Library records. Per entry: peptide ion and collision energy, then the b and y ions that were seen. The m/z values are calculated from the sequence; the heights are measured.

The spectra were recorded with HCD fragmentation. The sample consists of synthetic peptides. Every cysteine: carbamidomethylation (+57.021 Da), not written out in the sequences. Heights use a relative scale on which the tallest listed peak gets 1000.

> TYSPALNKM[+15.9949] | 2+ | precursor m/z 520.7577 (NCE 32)
<mz>166.053</mz><i>150</i> (y1)
<mz>265.118</mz><i>940</i> (b2)
<mz>294.148</mz><i>290</i> (y2)
<mz>296.660</mz><i>40</i> (y5++)
<mz>345.186</mz><i>760</i> (y6++)
<mz>352.150</mz><i>210</i> (b3)
<mz>388.702</mz><i>220</i> (y7++)
<mz>408.191</mz><i>370</i> (y3)
<mz>521.275</mz><i>410</i> (y4)
<mz>592.312</mz><i>420</i> (y5)
<mz>689.365</mz><i>1000</i> (y6)
<mz>776.397</mz><i>870</i> (y7)

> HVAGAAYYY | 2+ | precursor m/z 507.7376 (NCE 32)
<mz>182.081</mz><i>540</i> (y1)
<mz>237.135</mz><i>230</i> (b2)
<mz>308.172</mz><i>60</i> (b3)
<mz>345.145</mz><i>250</i> (y2)
<mz>365.193</mz><i>30</i> (b4)
<mz>436.230</mz><i>160</i> (b5)
<mz>507.267</mz><i>1000</i> (b6)
<mz>670.331</mz><i>690</i> (b7)
<mz>833.394</mz><i>100</i> (b8)

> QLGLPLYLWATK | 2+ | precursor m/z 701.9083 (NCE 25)
<mz>147.113</mz><i>10</i> (y1)
<mz>242.150</mz><i>160</i> (b2)
<mz>248.160</mz><i>20</i> (y2)
<mz>299.171</mz><i>160</i> (b3)
<mz>319.198</mz><i>30</i> (y3)
<mz>412.255</mz><i>180</i> (b4)
<mz>496.284</mz><i>320</i> (y8++)
<mz>505.277</mz><i>50</i> (y4)
<mz>618.361</mz><i>40</i> (y5)
<mz>781.424</mz><i>80</i> (y6)
<mz>894.508</mz><i>30</i> (y7)
<mz>991.561</mz><i>1000</i> (y8)
<mz>1104.645</mz><i>30</i> (y9)
<mz>1161.667</mz><i>260</i> (y10)
<mz>1274.751</mz><i>10</i> (y11)

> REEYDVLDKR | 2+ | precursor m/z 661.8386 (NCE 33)
<mz>175.119</mz><i>240</i> (y1)
<mz>303.214</mz><i>1000</i> (y2)
<mz>415.194</mz><i>30</i> (b3)
<mz>630.393</mz><i>90</i> (y5)
<mz>693.284</mz><i>140</i> (b5)
<mz>792.352</mz><i>20</i> (b6)
<mz>905.436</mz><i>20</i> (b7)
<mz>908.484</mz><i>20</i> (y7)
<mz>1020.463</mz><i>710</i> (b8)
<mz>1037.526</mz><i>20</i> (y8)
<mz>1148.558</mz><i>70</i> (b9)
<mz>1166.569</mz><i>20</i> (y9)

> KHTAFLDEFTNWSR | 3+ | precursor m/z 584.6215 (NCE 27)
<mz>175.119</mz><i>60</i> (y1)
<mz>262.151</mz><i>190</i> (y2)
<mz>266.161</mz><i>80</i> (b2)
<mz>281.640</mz><i>30</i> (y4++)
<mz>293.161</mz><i>30</i> (b5++)
<mz>332.164</mz><i>80</i> (y5++)
<mz>349.703</mz><i>70</i> (b6++)
<mz>367.209</mz><i>40</i> (b3)
<mz>405.698</mz><i>110</i> (y6++)
<mz>407.216</mz><i>290</i> (b7++)
<mz>438.246</mz><i>40</i> (b4)
<mz>448.230</mz><i>320</i> (y3)
<mz>471.738</mz><i>260</i> (b8++)
<mz>545.272</mz><i>150</i> (b9++)
<mz>562.273</mz><i>640</i> (y4)
<mz>585.314</mz><i>270</i> (b5)
<mz>595.796</mz><i>80</i> (b10++)
<mz>652.817</mz><i>30</i> (b11++)
<mz>663.321</mz><i>1000</i> (y5)
<mz>698.398</mz><i>130</i> (b6)
<mz>745.857</mz><i>10</i> (b12++)
<mz>810.389</mz><i>410</i> (y6)
<mz>812.381</mz><i>40</i> (y13++)
<mz>813.425</mz><i>160</i> (b7)
<mz>939.432</mz><i>130</i> (y7)
<mz>942.468</mz><i>280</i> (b8)
<mz>1054.459</mz><i>150</i> (y8)
<mz>1089.536</mz><i>70</i> (b9)
<mz>1167.543</mz><i>10</i> (y9)
<mz>1190.584</mz><i>20</i> (b10)